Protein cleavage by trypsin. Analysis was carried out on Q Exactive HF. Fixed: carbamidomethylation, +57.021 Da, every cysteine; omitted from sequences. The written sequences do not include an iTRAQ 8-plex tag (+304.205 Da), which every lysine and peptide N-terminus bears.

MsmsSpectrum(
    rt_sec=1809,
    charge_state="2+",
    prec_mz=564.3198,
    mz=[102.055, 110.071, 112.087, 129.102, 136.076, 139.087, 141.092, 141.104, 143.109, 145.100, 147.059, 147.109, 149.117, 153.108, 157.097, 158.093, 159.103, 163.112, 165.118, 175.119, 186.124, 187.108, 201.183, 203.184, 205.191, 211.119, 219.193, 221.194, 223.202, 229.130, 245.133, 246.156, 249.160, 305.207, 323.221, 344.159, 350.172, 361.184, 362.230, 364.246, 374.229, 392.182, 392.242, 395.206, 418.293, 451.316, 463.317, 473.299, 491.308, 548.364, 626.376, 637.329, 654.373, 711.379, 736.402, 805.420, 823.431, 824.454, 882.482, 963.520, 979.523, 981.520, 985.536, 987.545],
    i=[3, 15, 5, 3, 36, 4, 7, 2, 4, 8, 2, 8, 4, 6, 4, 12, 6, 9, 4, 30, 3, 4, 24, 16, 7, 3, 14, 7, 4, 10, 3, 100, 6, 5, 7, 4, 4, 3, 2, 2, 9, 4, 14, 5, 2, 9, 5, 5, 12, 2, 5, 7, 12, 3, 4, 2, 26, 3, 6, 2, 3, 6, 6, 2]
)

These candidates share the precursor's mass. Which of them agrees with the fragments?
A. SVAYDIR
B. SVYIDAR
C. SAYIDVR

Option B: SVYIDAR.

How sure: near certain, 99%
Assignments:
112.087  imm(R-NH3)
136.076  imm(Y)
158.093  y1-NH3
175.119  y1
229.130  y2-NH3
246.156  y2
344.159  y3-NH3
361.184  y3
364.246  a1
392.182  internal YID
392.242  b1
463.317  a2
473.299  b2-H2O
491.308  b2
626.376  a3
637.329  y5
654.373  b3
736.402  y6
882.482  b5